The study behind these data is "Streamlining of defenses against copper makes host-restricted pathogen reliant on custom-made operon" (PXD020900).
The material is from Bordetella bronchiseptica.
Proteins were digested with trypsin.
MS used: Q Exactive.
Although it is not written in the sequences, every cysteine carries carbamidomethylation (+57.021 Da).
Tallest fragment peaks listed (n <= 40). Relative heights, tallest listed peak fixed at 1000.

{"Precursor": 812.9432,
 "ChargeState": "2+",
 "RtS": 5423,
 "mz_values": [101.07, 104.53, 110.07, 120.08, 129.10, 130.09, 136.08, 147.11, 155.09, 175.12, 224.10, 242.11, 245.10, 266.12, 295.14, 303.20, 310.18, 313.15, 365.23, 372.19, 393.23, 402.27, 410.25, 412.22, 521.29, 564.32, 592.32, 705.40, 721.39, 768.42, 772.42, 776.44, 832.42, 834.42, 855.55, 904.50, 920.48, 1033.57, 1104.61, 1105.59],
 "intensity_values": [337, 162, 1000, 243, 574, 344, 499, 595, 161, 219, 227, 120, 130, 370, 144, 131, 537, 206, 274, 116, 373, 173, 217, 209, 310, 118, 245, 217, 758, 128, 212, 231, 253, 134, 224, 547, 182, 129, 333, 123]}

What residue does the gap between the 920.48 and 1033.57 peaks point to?
That is a gap of 113.09, so it matches leucine or isoleucine (L/I) (residue mass 113.08).

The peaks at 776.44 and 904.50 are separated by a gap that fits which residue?
A gap of 128.06 fits glutamine (Q), residue mass 128.06.

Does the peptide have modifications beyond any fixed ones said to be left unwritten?
Nope.

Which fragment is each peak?
immonium Q	101.07
immonium H	110.07
a2	129.10
y1-NH3	130.09
immonium Y	136.08
y1	147.11
internal PGS-H2O	224.10
internal PGS	242.11
internal HQ	266.12
y2	310.18
internal PGSA	313.15
a4	365.23
b4	393.23
internal PGSAV	412.22
b5	521.29
a6	564.32
b6	592.32
b7	705.40
y7	721.39
b8	776.44
y8-NH3	832.42
b9	904.50
y9	920.48
y10	1033.57
y11	1104.61

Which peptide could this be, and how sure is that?
VGVHQALAQPGSAVYK 0.99